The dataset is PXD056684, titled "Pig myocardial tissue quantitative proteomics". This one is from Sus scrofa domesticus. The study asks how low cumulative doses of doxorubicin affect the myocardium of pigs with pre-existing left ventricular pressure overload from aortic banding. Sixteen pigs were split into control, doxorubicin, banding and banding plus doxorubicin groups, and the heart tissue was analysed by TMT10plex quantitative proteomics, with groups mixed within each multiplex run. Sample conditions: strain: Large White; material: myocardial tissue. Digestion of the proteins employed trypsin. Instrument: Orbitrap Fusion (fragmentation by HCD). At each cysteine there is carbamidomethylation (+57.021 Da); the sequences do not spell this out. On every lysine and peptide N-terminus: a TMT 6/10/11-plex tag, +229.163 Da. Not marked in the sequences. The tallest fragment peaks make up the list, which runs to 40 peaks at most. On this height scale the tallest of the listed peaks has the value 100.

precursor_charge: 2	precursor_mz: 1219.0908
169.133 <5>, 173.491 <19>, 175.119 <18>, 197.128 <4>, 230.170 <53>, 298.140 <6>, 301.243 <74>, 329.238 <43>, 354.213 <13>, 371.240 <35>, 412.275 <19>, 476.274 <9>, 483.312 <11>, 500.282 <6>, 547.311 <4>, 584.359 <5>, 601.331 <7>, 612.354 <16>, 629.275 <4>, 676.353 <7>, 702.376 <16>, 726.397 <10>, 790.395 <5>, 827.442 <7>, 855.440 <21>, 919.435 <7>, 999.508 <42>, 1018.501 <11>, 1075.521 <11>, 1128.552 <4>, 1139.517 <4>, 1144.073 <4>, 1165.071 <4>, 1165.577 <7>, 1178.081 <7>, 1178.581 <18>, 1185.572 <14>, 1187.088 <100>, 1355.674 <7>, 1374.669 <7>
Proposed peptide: VM(ox)AENEYGIGEPAETTEPVR
ID confidence: 99%
Modifications: oxidation on M2
Calculated mass: 2436.1682 Da
Precursor error: -0.5 ppm
Matched intensity: 89%
Bonds covered: 16 of 19
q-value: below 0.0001
Order not fixed by the main ion series: P12-E14, P18-V19
Fragment assignments: 169.133 [int. PV-CO], 175.119 [y1], 197.128 [int. PV], 230.170 [tag ion], 298.140 [int. EPA], 301.243 [a1], 329.238 [b1], 354.213 [y3-NH3], 371.240 [y3], 412.275 [b2-CH4SO], 476.274 [b2], 483.312 [b3-CH4SO], 500.282 [y4], 547.311 [b3], 601.331 [y5], 612.354 [b4-CH4SO], 629.275 [int. PAETTE], 676.353 [b4], 702.376 [y6], 726.397 [b5-CH4SO], 790.395 [b5], 855.440 [b6-CH4SO], 919.435 [b6], 999.508 [y9], 1018.501 [b7-CH4SO], 1075.521 [b8-CH4SO], 1128.552 [y10], 1139.517 [b8], 1185.572 [y11], 1187.088 [prec-CH4SO++], 1355.674 [y13], 1374.669 [b11-CH4SO]